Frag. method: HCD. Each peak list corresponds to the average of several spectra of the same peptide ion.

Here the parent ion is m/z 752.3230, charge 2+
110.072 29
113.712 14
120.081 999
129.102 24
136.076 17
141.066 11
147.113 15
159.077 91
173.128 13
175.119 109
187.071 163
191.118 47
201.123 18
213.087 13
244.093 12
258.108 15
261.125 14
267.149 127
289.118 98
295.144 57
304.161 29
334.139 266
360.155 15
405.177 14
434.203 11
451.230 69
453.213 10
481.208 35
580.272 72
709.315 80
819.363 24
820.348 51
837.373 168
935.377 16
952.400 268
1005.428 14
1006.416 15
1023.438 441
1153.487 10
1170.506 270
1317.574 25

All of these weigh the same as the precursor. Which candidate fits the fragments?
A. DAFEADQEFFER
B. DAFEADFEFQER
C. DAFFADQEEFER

Answer: C

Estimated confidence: very high
Assigned peaks: 120.081 (immonium F) | 159.077 (a2) | 175.119 (y1) | 187.071 (b2) | 244.093 (internal-DQ) | 258.108 (internal-QE) | 267.149 (internal-FF-CO) | 295.144 (internal-FF) | 304.161 (y2) | 334.139 (b3) | 434.203 (y3-NH3) | 451.230 (y3) | 453.213 (a4) | 481.208 (b4) | 580.272 (y4) | 709.315 (y5) | 819.363 (y6-H2O) | 820.348 (y6-NH3) | 837.373 (y6) | 935.377 (y7-NH3) | 952.400 (y7) | 1005.428 (y8-H2O) | 1006.416 (y8-NH3) | 1023.438 (y8) | 1153.487 (y9-NH3) | 1170.506 (y9) | 1317.574 (y10)